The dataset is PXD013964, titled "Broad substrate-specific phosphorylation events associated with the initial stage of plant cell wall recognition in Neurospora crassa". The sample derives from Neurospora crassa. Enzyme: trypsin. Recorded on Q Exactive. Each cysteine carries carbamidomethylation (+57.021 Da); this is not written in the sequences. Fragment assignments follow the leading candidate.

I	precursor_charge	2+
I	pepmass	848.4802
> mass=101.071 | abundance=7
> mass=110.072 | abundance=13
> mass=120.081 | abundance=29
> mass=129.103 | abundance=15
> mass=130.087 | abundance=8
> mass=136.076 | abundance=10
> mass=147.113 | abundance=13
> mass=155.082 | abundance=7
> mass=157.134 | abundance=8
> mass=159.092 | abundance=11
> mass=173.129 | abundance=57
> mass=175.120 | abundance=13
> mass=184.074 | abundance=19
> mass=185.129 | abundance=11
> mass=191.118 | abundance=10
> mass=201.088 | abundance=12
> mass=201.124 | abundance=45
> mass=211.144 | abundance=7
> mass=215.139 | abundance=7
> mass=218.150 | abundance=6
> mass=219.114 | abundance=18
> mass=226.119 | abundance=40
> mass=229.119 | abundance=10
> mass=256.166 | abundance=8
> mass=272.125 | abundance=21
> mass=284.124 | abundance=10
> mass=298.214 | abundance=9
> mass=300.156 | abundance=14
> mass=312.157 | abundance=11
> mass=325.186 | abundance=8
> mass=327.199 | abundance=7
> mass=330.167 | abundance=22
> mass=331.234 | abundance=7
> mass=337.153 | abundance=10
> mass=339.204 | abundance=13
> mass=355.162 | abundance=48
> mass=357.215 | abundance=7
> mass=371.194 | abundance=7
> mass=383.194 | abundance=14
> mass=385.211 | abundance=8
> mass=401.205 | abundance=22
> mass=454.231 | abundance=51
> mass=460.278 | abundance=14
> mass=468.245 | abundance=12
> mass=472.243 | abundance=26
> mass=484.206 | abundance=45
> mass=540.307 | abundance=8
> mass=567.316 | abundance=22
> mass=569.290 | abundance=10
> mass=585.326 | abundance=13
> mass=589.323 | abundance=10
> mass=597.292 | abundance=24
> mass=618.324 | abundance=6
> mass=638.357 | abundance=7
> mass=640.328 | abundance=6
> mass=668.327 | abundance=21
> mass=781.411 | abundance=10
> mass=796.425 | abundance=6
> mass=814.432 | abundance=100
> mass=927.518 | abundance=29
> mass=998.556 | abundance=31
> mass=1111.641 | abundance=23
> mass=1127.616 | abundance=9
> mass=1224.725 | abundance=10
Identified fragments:
ion	m/z
Imm-Q	101.07
y1-H2O	129.10
y1-NH3	130.09
y1	147.11
AI-CO internal	157.13
a2	173.13
AI internal	185.13
EA internal	201.09
b2	201.12
LP internal	211.14
y2	218.15
PQ internal	226.12
VE internal	229.12
AAI internal	256.17
EAA internal	272.13
AIL internal	298.21
VEA internal	300.16
b3-H2O	312.16
b3	330.17
y3	331.23
PQE-H2O internal	337.15
LPQ internal	339.20
PQE internal	355.16
VEAA internal	371.19
b4-H2O	383.19
EAAI internal	385.21
b4	401.21
b5-H2O	454.23
y4	460.28
LPQE internal	468.25
b5	472.24
PQEE internal	484.21
b6-H2O	567.32
b6	585.33
y5	589.32
PQEEL internal	597.29
PQEELA internal	668.33
y7-H2O	796.43
y7	814.43
y8	927.52
y9	998.56
y10	1111.64
y11	1224.73
Match: TVEAAILALPQEELAK 99%
Modifications: none
Chemical formula: C76H130N18O25
Explained intensity: 80%
Bond coverage: 13 of 15
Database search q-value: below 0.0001
Measured neutral mass: 1694.946 Da